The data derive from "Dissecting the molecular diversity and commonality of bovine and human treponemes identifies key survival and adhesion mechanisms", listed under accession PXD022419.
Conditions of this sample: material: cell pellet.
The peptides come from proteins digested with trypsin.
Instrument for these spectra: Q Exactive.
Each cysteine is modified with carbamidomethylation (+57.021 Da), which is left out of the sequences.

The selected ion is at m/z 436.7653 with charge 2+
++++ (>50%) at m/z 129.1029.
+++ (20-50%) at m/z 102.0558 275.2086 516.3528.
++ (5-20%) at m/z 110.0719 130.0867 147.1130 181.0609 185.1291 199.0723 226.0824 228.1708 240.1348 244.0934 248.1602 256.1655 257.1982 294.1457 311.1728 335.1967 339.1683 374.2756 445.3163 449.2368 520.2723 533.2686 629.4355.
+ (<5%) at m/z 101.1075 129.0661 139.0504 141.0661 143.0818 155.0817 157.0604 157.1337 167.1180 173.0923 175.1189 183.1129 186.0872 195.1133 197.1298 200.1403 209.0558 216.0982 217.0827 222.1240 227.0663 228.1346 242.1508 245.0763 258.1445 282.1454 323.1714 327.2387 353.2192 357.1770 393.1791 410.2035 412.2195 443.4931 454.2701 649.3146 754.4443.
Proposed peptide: ENLAAVKK [99%]
Modifications: none
Calculated mass: 871.5127 Da
Error: +3.8 ppm
Backbone bonds with an ion: 6 of 7
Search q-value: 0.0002
From protein: Serine--tRNA ligase (serS, A0A0B7GRK3)
Residues: 13-20
Order not shown by the fragments: E1-N2
Fragment annotation:
101.1075: immonium K
102.0558: a1
129.1029: y1-H2O
130.0867: y1-NH3
147.1130: y1
216.0982: a2
226.0824: b2-H2O
227.0663: b2-NH3
242.1508: internal AAV
244.0934: b2
256.1655: internal LAA
257.1982: y2-H2O
275.2086: y2
339.1683: b3-H2O
357.1770: b3
374.2756: y3
410.2035: b4-H2O
445.3163: y4
516.3528: y5
629.4355: y6